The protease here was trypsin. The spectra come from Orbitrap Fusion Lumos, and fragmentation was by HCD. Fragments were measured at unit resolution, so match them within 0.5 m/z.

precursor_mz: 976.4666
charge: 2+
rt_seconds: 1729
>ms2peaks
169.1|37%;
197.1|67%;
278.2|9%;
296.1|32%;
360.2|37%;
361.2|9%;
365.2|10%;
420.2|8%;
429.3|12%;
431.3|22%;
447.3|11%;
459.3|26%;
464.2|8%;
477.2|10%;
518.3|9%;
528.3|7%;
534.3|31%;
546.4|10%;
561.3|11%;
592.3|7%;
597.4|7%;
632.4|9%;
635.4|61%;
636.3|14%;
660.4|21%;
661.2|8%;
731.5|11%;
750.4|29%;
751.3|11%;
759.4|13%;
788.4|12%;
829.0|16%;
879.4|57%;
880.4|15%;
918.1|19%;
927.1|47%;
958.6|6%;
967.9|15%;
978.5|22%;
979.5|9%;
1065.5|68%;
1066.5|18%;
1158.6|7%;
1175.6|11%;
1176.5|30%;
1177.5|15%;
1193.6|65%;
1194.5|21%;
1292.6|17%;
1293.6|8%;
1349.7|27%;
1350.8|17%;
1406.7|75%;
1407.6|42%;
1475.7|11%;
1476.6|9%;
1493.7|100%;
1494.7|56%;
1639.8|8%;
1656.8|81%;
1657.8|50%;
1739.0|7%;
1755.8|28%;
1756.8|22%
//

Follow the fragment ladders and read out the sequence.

The uncharged mass of the precursor at m/z 976.4666 (2+) is 1950.919 Da.

Beginning at water plus a proton (19.018), read the y ions from the C-terminus:
y? 420.2: +401.2 = a gap of unknown composition
y? 477.2: +57.0 = G
y? 534.3: +57.1 = G
y? 635.4: +101.1 = T
y? 750.4: +115.0 = D
y? 879.4: +129.0 = E
y? 978.5: +99.1 = V
y? 1065.5: +87.0 = S
y? 1193.6: +128.1 = K/Q
y? 1292.6: +99.0 = V
y? 1349.7: +57.1 = G
y? 1406.7: +57.0 = G
y? 1493.7: +87.0 = S
y? 1656.8: +163.1 = Y
y? 1755.8: +99.0 = V
From: last y ion; to: whole peptide (MH+); difference: 196.1 = a gap (could be P + V, in either order)

The b series is read from the N-terminus and starts from a proton (1.007):
b2 197.1: +196.1 = a gap (could be P + V, in either order)
b3 296.1: +99.0 = V
b4 459.3: +163.2 = Y
b5 546.4: +87.1 = S
b? 660.4: +114.0 = maybe N, or G + G
b? 759.4: +99.0 = V
b? 1475.7: +716.3 = a gap of unknown composition

That gives <gap 196.1>VYSGGV(K/Q)SVEDTGG<gap 401.2>; these steps do not settle the rest.

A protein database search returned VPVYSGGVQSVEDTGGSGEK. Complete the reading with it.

196.1 Da is VP, whose residues add up to 196.121.
401.2 Da is SGEK, whose residues add up to 401.191.
Its calculated mass is 1950.917 Da, and the precursor gives 1950.919.

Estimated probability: 99%
Peak identities: a2 (169.1), b2 (197.1), b3-18 (278.2), b3 (296.1), y4 (420.2), a4 (431.3), b4 (459.3), y5 (477.2), a5 (518.3), b5-18 (528.3), y6 (534.3), b5 (546.4), y12^2 (597.4), a7 (632.4), y7 (635.4), y7 M+1 (636.3), b7 (660.4), b7 M+1 (661.2), a8 (731.5), y8 (750.4), y8 M+1 (751.3), b8 (759.4), y17^2 (829.0), y9 (879.4), y9 M+1 (880.4), y19-18^2 (918.1), y19^2 (927.1), y10 (978.5), y10 M+1 (979.5), y11 (1065.5), y11 M+1 (1066.5), y12-18 (1175.6), y12-17 (1176.5), y12-17 M+1 (1177.5), y12 (1193.6), y12 M+1 (1194.5), y13 (1292.6), y13 M+1 (1293.6), y14 (1349.7), y14 M+1 (1350.8), y15 (1406.7), y15 M+1 (1407.6), b15 (1475.7), b15 M+1 (1476.6), y16 (1493.7), y16 M+1 (1494.7), y17-17 (1639.8), y17 (1656.8), y17 M+1 (1657.8), y18 (1755.8), y18 M+1 (1756.8)